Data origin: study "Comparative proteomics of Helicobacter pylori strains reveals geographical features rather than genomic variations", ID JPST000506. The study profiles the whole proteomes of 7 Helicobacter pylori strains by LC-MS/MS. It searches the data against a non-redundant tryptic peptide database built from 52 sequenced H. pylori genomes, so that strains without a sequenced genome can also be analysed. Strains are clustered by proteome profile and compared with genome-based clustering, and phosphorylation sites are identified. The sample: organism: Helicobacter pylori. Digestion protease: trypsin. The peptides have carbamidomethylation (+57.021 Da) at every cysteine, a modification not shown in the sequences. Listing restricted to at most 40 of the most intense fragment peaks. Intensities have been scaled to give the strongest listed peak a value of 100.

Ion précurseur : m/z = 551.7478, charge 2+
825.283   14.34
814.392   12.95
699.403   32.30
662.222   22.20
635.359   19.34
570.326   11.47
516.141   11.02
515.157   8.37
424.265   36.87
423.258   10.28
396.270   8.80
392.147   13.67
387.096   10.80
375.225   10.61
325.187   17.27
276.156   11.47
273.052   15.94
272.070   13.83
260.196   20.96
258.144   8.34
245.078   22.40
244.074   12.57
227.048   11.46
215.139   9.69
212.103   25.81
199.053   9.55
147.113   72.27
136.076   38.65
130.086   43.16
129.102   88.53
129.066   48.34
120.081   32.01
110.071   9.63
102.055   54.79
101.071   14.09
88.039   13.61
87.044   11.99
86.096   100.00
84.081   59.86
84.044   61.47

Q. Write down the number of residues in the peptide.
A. Peptide length = 8 residues.

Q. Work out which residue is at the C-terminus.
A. Lysine (K).

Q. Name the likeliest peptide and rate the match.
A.
1. QCDEFYIK - confident

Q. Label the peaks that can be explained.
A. 84.044: Imm-E-H2O, 84.081: Imm-K-NH3, 86.096: Imm-L/I, 88.039: Imm-D, 101.071: a1+, 102.055: Imm-E, 120.081: Imm-F, 129.102: y1-H2O+, 130.086: y1-NH3+, 136.076: Imm-Y, 147.113: y1+, 245.078: internal DE, 260.196: y2+, 272.070: b2-NH3+, 387.096: b3-NH3+, 423.258: y3+, 515.157: b4-H2O+, 516.141: b4-NH3+, 570.326: y4+, 662.222: b5-H2O+, 814.392: y6+, 825.283: b6-H2O+

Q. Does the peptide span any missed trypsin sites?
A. No.

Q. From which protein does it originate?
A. Cag pathogenicity island protein virB11 (virB11, A0A2Z5W9D4, Helicobacter pylori), residues 321 to 328 (not unique: other genes encoding it, 7).

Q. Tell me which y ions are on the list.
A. y1, y2, y3, y4 and y6.

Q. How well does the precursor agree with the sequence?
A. Calculated m/z: 551.7473; error: +0.9 ppm.